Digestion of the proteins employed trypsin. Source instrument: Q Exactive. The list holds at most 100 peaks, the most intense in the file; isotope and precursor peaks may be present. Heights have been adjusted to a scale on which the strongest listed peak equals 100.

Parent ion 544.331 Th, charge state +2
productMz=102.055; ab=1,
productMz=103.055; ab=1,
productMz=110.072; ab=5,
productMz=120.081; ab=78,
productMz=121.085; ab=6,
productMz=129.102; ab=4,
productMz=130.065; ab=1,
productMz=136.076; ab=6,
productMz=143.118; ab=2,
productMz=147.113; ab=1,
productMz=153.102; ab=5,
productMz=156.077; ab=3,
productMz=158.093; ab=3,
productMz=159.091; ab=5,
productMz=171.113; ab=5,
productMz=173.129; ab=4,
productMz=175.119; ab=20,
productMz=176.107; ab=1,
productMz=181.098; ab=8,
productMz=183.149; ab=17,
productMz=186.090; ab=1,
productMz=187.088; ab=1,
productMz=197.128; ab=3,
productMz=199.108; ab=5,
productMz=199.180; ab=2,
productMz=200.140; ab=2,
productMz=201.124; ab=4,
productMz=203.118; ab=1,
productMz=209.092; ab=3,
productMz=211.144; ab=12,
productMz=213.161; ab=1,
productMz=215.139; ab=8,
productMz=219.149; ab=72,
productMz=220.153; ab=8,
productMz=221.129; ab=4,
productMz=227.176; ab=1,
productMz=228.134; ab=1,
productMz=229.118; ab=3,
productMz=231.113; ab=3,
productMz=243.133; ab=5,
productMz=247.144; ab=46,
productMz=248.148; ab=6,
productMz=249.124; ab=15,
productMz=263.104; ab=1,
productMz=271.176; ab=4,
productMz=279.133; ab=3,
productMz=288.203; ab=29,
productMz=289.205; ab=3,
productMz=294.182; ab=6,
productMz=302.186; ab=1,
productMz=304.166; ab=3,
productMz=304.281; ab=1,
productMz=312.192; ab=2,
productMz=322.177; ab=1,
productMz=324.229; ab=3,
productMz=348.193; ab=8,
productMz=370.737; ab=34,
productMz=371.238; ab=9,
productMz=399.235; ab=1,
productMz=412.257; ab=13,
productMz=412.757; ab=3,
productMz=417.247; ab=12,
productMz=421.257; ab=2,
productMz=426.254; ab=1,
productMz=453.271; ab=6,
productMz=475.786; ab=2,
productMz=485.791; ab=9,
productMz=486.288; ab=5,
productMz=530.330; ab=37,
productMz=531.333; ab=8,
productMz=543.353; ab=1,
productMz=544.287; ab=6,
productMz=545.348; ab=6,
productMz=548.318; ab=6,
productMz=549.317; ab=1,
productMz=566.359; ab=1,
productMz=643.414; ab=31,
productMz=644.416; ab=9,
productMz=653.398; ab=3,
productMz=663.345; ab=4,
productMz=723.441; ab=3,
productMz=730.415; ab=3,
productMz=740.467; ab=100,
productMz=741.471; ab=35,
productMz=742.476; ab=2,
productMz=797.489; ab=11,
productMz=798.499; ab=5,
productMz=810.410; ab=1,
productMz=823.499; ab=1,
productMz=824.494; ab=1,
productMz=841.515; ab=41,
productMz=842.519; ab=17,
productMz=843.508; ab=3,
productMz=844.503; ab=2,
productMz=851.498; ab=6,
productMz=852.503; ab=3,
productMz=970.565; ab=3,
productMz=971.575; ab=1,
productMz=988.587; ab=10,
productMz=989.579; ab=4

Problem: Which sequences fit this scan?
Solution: VFTPLLEIR [confident, 99%]

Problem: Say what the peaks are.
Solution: y1 (175.119), y2 (288.203), y3 (417.247), y4 (530.330), y5 (643.414), y6 (740.467), y6++ (370.737), y7 (841.515), y7++ (421.257), y8 (988.587), b2 (247.144), b3 (348.193), y1-NH3 (158.093), y2-NH3 (271.176), y3-H2O (399.235), y6-NH3 (723.441), y7-H2O (823.499), y7-H2O++ (412.257), y8-H2O (970.565), y8-H2O++ (485.791), b6-H2O (653.398), a2 (219.149), int TP-CO (171.113), int TP-H2O (181.098), int PL-CO (183.149), int TP (199.108), int LL-CO (199.180), int PL (211.144), int LE-CO (215.139), int FT-CO (221.129), int LL (227.176), int FT-H2O (231.113), int LE (243.133), int FT (249.124), int TPL-H2O (294.182), int TPL (312.192), int PLL (324.229), int PLLE (453.271), int PLLEI (566.359), immonium E (102.055), immonium F (120.081), immonium F M+1 (121.085), a2 M+1 (220.153), b2 M+1 (248.148), y2 M+1 (289.205), y6++ M+1 (371.238), y7-H2O++ M+1 (412.757), y8-H2O++ M+1 (486.288), y4 M+1 (531.333), y5 M+1 (644.416), y6 M+1 (741.471), y6 M+2 (742.476), y7 M+1 (842.519), y8-H2O M+1 (971.575)

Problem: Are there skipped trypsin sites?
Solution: Missed sites: 0.

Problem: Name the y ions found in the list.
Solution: y1, y2, y3, y4, y5, y6, y7 and y8.